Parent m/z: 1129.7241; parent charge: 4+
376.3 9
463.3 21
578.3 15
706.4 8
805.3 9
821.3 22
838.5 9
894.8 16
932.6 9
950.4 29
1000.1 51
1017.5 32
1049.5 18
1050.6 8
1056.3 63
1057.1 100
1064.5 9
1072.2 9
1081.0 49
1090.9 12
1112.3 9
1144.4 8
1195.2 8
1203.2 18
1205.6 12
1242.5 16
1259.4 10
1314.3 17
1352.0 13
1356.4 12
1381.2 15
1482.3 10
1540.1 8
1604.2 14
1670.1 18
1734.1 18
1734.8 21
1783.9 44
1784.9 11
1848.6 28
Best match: (+42.01)-AGEGDQQDAAHNMGNHLPLLPAES(+79.97)EEEDEMEVEDQDSK(+229.16)
ID confidence: very likely
PTMs: acetylation on the N-terminus, phosphorylation on S24 and a TMT 6/10/11-plex tag on K38
Formula: C178[13C]4H281N49[15N]O78PS2
Explained intensity: 66%
Cleavages seen: 15 of 37
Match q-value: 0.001
Source protein: Protein cereblon (CRBN, Q96SW2)
Residues: 2-39
Identified fragments: 1056.3 b20^2, 1000.1 b19^2, 1081.0 b30-98^3, 1783.9 b32^2, 950.4 y6, 1848.6 b33^2, 821.3 y5, 463.3 y2, 1734.8 b32-98^2, 1670.1 b30^2, 1203.2 y18^2, 1734.1 b31^2, 1049.5 y7, 894.8 b17^2, 578.3 y3, 1381.2 b37^3 or y34-18^3, 1604.2 b29^2, 1352.0 b36^3, 1482.3 b27^2, 1259.4 y19^2, 376.3 y1, 838.5 b16^2, 706.4 y4, 1540.1 b28^2, 1050.6 y7 13C

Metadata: The sample is from Homo sapiens. Recorded for this sample: strain: HEK293T; material: cells; extract: phosphopeptide enrichment (Fe-NTA); fraction: 3. The protease here was trypsin. Spectra were acquired by CID fragmentation; the instrument was Orbitrap Fusion Lumos. Expect fragment mass errors of up to 0.5 m/z.